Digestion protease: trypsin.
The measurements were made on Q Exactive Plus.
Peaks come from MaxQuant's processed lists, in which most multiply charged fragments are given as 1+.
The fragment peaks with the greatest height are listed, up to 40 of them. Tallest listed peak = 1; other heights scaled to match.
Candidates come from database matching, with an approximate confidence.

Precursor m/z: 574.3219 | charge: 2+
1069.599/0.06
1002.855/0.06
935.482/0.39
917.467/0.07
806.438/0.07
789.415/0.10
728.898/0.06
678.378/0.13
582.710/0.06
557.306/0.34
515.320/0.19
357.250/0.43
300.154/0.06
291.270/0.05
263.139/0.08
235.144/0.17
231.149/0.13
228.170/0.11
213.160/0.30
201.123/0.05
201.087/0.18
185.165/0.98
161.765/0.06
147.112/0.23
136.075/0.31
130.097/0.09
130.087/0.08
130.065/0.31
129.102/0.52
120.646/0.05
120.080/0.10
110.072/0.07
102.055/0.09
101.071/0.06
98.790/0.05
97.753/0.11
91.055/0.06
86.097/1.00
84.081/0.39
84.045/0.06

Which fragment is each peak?
- immonium L/I, 86.097
- a2, 185.165
- y1-H2O, 129.102
- y3, 357.250
- y8, 935.482
- immonium K-NH3, 84.081
- immonium Y, 136.075
- b2, 213.160
- y1, 147.112
- y5, 515.320
- y6, 678.378
- y7-NH3, 789.415
- immonium E, 102.055
- y1-NH3, 130.087
- y7, 806.438
- y8-H2O, 917.467
- immonium Q, 101.071
- immonium E-H2O, 84.045

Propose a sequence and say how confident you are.
LVEQYGTPLK (0.99)

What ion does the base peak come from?
Peak at m/z 86.097, assigned immonium L/I: the immonium ion of leucine or isoleucine.

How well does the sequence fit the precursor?
Using the theoretical m/z of 574.3215, one obtains an error of +0.7 ppm.